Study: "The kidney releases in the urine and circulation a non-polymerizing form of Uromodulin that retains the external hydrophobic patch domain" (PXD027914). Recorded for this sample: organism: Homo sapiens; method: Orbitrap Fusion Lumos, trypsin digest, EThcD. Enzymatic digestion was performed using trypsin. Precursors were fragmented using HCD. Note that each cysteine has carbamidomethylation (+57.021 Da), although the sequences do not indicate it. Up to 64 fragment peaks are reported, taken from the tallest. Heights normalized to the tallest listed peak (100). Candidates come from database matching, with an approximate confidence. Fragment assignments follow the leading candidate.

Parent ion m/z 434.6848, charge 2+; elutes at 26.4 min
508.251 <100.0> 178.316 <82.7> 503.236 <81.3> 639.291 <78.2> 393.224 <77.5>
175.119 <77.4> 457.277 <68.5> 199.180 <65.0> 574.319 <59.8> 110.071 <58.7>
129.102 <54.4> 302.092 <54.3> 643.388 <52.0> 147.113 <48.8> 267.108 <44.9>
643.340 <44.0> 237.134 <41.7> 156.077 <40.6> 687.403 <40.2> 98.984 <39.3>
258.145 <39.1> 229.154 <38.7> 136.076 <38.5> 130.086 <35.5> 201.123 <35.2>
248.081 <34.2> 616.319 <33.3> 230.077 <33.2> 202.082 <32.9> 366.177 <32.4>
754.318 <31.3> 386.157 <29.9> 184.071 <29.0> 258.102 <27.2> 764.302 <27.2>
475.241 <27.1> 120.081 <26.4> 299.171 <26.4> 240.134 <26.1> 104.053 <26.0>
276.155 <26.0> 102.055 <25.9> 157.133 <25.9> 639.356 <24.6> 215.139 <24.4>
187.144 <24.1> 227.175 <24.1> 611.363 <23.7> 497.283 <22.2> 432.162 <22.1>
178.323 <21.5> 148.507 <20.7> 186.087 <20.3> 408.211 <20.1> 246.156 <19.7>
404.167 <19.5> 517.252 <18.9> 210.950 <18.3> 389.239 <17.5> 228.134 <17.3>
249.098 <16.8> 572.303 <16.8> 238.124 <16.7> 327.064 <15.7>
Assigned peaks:
175.119  y1
246.156  y2
393.224  y3
508.251  y4
639.291  y5
754.318  y6
230.077  b2
202.082  a2
104.053  M immonium
120.081  F immonium
Peptide call: NDMDFAR
ID confidence: firm
Lower-ranked matches: none in contention
Mods: none
Formula: C35H53N11O13S
Cleavages seen: 6 of 6
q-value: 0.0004
Likely co-fragmented peptide: VHEHILANLEK (3+), giving y1 147.113, b2 237.134, y2 276.155, b3 366.177, y3 389.239, b4 503.236, y5 574.319, b5 616.319, y6 687.403